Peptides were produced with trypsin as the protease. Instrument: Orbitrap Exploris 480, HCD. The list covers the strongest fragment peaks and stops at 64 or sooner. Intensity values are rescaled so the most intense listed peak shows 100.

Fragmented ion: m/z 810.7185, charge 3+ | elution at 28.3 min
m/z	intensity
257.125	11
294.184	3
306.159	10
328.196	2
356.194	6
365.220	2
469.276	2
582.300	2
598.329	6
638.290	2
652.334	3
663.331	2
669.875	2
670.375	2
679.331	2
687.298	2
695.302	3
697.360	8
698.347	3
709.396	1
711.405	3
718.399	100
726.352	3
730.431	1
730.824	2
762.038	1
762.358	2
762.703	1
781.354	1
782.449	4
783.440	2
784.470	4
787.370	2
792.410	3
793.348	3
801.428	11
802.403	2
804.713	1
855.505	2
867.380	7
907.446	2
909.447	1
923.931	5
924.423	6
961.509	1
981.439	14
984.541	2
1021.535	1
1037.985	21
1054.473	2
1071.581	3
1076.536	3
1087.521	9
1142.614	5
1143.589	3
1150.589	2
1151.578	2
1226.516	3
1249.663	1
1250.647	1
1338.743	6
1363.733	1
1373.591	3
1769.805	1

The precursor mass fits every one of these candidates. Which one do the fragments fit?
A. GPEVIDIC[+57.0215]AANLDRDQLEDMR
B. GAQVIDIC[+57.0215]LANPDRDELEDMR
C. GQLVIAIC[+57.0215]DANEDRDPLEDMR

B, GAQVIDIC[+57.0215]LANPDRDELEDMR. Compare the matched b and y ions: 1 for A, 13 for B and 4 for C.

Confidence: 0.99
Peak annotations:
1037.985 → y17(2+)
981.439 → y16(2+)
257.125 → b3
306.159 → y2
1087.521 → y18(2+)
867.380 → y14(2+)
356.194 → b4
923.931 → y15(2+)
695.302 → y11(2+)
328.196 → a4
787.370 → y13(2+)
1054.473 → b19-NH3(2+)
730.824 → y12(2+)
469.276 → b5
638.290 → y10(2+)
804.713 → precursor-H2O(3+)
Probable co-eluting peptide: ALPPVASEAPVASALAR (2+), giving y8 784.470, y9 855.505, y11 1071.581, y12 1142.614, y14 1338.743